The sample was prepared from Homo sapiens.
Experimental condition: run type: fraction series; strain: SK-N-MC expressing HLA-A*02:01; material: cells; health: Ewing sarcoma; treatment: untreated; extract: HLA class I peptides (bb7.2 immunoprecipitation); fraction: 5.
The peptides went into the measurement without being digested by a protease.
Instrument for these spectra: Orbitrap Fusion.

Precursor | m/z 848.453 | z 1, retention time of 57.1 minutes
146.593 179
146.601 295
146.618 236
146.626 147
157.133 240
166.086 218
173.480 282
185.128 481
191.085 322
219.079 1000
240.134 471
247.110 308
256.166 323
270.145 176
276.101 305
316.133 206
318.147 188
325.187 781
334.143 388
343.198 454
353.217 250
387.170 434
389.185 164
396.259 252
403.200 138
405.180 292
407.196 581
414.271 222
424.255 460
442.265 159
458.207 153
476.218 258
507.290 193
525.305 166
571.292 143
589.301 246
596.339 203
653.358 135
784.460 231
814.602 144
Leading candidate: ALASVM(ox)AGL, probability 60%; else AALSVM(ox)IAG, probability 40%
The fragments do not clearly separate these candidates.
Measured neutral mass: 847.446 Da
Marked peaks, taking the likeliest candidate: 407.196 (y4) | 185.128 (b2 +AL) | 256.166 (b3 +A) | 343.198 (b4 +S) | 442.265 (b5 +V) | 589.301 (b6 +M(ox)) | 389.185 (y4-H2O) | 325.187 (b4-H2O) | 424.255 (b5-H2O) | 525.305 (b6-CH4SO) | 571.292 (b6-H2O) | 596.339 (b7-CH4SO) | 653.358 (b8-CH4SO) | 157.133 (a2) | 414.271 (a5) | 784.460 (parent-CH4SO) | 276.101 (int(M(ox)AG)) | 316.133 (int(SVM(ox)-H2O)) | 318.147 (int(VM(ox)A)) | 334.143 (int(SVM(ox))) | 405.180 (int(ASVM(ox)))